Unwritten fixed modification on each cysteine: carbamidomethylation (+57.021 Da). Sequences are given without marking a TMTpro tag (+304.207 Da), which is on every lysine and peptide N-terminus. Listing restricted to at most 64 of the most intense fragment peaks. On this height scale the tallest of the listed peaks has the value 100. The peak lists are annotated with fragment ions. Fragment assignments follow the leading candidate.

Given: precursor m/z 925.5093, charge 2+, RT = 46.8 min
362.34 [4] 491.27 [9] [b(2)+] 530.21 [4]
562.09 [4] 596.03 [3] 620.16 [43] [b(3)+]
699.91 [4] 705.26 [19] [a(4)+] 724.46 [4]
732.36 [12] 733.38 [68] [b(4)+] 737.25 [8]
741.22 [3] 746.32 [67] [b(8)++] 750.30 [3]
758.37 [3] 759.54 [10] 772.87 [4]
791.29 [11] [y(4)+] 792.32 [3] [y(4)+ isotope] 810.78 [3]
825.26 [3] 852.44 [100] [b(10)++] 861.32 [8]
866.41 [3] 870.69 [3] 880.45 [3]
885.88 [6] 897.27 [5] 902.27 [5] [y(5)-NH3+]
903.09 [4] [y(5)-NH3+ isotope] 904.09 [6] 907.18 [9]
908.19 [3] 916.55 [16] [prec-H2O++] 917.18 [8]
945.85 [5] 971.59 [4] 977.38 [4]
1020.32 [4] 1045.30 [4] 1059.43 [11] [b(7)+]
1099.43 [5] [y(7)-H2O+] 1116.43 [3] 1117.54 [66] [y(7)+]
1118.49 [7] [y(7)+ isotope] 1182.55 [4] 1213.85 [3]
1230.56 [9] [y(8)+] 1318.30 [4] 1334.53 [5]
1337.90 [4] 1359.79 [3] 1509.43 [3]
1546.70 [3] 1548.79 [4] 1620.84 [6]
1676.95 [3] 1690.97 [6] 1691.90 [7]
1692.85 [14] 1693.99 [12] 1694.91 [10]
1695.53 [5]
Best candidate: GEEIPTQKPDQ
Estimated confidence: 99%
Mass error: -2.0 ppm; Matched intensity: 65%; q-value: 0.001; Protein's organism: Homo sapiens; Observed mass: 1849.004 Da; Order not fixed by the main ion series: G1-E2, P5-Q7, P9-D10

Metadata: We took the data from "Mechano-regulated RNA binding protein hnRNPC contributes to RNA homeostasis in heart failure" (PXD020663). Species: Homo sapiens. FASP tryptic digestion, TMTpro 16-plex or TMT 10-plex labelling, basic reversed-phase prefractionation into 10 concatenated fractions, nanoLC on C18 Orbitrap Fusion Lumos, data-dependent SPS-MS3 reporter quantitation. Proteolysis was carried out with trypsin. Data were collected with CID fragmentation on Orbitrap Fusion Lumos. Low-resolution MS/MS; allow 0.5 m/z on fragment masses.